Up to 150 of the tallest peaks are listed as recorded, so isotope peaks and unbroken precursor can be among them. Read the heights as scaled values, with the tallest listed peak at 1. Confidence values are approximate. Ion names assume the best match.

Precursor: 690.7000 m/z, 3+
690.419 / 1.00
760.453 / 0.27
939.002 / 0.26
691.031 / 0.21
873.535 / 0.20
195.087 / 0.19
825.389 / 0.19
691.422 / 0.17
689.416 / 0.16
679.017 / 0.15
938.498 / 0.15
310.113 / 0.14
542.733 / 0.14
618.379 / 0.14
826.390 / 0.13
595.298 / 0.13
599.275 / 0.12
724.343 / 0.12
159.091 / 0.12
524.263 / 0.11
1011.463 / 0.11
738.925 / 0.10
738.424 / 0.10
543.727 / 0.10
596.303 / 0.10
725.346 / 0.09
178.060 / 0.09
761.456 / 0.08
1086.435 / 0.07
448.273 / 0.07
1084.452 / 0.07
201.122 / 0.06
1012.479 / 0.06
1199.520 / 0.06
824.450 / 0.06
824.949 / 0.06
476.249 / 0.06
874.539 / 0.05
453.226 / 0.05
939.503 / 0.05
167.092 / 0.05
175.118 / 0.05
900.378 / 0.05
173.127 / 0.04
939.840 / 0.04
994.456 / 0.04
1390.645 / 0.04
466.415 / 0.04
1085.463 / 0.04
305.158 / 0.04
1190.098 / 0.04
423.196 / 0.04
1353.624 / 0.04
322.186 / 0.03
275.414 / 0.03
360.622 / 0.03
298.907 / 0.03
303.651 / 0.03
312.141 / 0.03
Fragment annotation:
ion	m/z
a2	167.092
internal TV-CO	173.127
b2	195.087
internal TV	201.122
b3	310.113
b4	423.196
y4	448.273
b11(2+)	542.733
b12(2+)	599.275
y6	618.379
y15(2+)	738.424
y15(2+) M+1	738.925
y8	760.453
y8 M+1	761.456
y17(2+)	824.450
y17(2+) M+1	824.949
y9	873.535
y9 M+1	874.539
y19(2+)	938.498
y19(2+) M+1	939.002
y19(2+) M+2	939.503
b11	1084.452
b11 M+1	1085.463
Peptide: GHDLGDPAIDALLAAGITTVK + a sodium ion in place of a proton (+21.982 Da) (site open) (0.40)

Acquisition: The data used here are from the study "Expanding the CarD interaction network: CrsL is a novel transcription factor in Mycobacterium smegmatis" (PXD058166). Sample from Mycolicibacterium smegmatis. Sample details: material: cells; genotype: CarD-FLAG; treatment: anhydrotetracycline induction; dose: 1 ng/mL anhydrotetracycline; time: stationary phase (24 h); medium: Middlebrook 7H9 with 0.2% glycerol and 0.05% Tween 80; extract: anti-FLAG immunoprecipitation eluate. The protease used was trypsin. Spectra were acquired by HCD fragmentation; the instrument was Orbitrap Fusion Lumos.